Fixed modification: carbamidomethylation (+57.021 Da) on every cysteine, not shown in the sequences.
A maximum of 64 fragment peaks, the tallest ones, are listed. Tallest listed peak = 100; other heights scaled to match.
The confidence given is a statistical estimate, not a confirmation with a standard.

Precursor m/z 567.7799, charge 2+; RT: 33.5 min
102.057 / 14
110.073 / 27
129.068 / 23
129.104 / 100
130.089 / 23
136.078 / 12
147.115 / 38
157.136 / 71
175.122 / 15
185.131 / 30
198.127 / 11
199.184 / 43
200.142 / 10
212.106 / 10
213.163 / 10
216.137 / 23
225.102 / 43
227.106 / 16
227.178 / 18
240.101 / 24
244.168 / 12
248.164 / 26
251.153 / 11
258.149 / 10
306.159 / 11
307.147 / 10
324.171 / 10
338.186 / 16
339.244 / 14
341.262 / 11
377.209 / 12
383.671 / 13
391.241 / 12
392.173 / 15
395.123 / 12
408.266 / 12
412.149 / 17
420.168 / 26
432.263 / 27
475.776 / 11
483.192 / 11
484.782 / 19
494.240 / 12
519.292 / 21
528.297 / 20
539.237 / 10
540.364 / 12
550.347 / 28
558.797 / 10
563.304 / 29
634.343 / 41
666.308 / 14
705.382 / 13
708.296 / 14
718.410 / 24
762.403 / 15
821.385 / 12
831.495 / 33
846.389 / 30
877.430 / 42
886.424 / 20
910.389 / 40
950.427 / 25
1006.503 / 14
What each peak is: 102.057 Imm-E, 129.104 y1-H2O, 130.089 y1-NH3, 147.115 y1, 157.136 a2, 185.131 b2, 244.168 y2, 708.296 y6, 821.385 y7, 886.424 y8-CH4SO, 950.427 y8
Assignment: AIEIM[Oxidation]DDSPK (confidence 99%)
Modified residues: oxidation on M5
Formula: C47H79N11O19S
Theoretical neutral mass: 1133.5274 Da
Share of listed intensity explained: 26%
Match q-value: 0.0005
From protein: LexA repressor (lexA, A0A1D2L8G1)

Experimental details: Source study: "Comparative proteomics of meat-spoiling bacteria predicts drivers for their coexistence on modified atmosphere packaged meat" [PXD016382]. The sample: material: bacterial cells; medium: meat simulation medium; time: exponential growth phase. Digestion was done with trypsin. The measurements used Q Exactive HF-X as the mass spectrometer and HCD for fragmentation.